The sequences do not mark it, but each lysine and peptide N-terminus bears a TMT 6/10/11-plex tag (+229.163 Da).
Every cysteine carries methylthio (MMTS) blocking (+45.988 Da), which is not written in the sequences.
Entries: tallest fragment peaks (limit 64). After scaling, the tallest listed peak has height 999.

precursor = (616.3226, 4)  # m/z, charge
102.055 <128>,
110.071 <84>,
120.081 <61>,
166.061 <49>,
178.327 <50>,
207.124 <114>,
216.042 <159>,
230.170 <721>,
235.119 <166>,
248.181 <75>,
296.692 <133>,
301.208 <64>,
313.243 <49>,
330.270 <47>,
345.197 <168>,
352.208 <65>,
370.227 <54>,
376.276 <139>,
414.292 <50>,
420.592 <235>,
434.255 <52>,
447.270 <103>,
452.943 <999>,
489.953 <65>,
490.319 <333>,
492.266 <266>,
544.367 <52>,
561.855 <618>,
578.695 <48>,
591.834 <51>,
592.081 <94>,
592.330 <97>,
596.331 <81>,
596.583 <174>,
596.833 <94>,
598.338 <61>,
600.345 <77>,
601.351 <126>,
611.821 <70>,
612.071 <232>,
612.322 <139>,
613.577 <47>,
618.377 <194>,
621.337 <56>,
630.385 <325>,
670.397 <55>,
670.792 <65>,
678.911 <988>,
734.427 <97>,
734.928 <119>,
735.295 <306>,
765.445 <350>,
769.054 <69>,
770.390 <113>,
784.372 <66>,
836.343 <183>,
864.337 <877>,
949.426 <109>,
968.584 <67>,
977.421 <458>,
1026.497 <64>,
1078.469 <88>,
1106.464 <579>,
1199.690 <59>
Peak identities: 102.06 -> Imm-E, 110.07 -> Imm-H, 120.08 -> Imm-F, 207.12 -> PH-CO internal, 216.04 -> Imm-Y(ph), 230.17 -> cleaved tag, 235.12 -> PH internal, 345.20 -> b1, 376.28 -> y1, 420.59 -> y6^3, 452.94 -> y7^3, 490.32 -> y2, 492.27 -> b2, 561.86 -> y5^2, 591.83 -> precursor-H3PO4^4, 592.08 -> precursor-H3PO4^4+i, 592.33 -> precursor-H3PO4^4+2i, 601.35 -> y3-NH3, 611.82 -> precursor-H2O^4, 612.07 -> precursor-NH3^4, 612.32 -> precursor-NH3^4+i, 618.38 -> y3, 630.39 -> y6^2, 670.40 -> y7-NH3^2, 670.79 -> b8^2, 678.91 -> y7^2, 734.43 -> y8-H2O^2, 734.93 -> y8-H2O^2+i, 735.30 -> b3, 765.45 -> y4, 836.34 -> a4, 864.34 -> b4, 949.43 -> a5, 977.42 -> b5, 1078.47 -> a6, 1106.46 -> b6
First choice: DFY(+79.97)ELEPHKFQNK
How sure: 99%
Alternatives: none found
Elemental formula: C103[13C]12H172N22[15N]3O32P
Calculated mass: 2461.2651 Da
Cleavages seen: 12 of 12
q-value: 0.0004

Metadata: Sample: Mus musculus. Sample conditions: strain: C57BL/6J; material: quadriceps muscle; extract: TiO2 phosphopeptide enrichment (acetyl-lysine flow-through); sex: male; mixed groups: young, aged, aged + Corylin, pooled reference. The peptides come from proteins digested with trypsin. Mass spectrometer: Orbitrap Fusion Lumos.